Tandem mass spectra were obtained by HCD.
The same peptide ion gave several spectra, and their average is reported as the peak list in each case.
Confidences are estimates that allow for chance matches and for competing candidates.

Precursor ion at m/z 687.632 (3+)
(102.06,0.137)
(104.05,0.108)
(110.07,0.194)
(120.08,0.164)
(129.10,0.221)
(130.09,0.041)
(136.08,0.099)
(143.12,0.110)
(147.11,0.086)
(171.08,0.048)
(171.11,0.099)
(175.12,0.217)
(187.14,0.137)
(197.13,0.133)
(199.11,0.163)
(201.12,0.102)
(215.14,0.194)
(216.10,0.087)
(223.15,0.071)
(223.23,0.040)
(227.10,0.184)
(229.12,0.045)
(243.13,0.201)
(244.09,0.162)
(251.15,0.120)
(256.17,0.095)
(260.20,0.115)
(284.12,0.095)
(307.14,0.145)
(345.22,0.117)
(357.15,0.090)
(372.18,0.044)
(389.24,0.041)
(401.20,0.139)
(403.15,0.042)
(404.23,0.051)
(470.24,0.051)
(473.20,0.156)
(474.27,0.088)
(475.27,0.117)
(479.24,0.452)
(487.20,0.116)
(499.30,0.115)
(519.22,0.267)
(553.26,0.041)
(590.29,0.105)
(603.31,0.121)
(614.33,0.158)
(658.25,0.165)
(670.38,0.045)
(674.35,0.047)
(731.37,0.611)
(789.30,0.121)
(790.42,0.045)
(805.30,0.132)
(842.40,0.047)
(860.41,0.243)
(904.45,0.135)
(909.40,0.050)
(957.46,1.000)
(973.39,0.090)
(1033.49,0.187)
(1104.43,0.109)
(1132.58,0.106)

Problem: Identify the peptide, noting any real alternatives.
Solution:
1) NENYHM[Oxidation]PAMPEGAEEGIR - 99%

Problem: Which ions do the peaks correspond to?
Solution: 175.12 (y1); 345.22 (y3); 474.27 (y4); 603.31 (y5); 674.35 (y6); 731.37 (y7); 860.41 (y8); 957.46 (y9); 479.24 (y9(2+)); 909.40 (y16(2+)); 244.09 (b2); 658.25 (b5); 805.30 (b6); 403.15 (b6(2+)); 973.39 (b8); 487.20 (b8(2+)); 1104.43 (b9); 842.40 (y8-H2O); 470.24 (y9-H2O(2+)); 216.10 (a2); 143.12 (GI-CO internal); 171.11 (GI internal); 199.11 (PE-CO internal); 227.10 (PE internal); 284.12 (PEG internal); 102.06 (imm(E)); 104.05 (imm(M)); 110.07 (imm(H)); 136.08 (imm(Y))

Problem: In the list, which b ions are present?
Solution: b2, b5, b6, b8 and b9.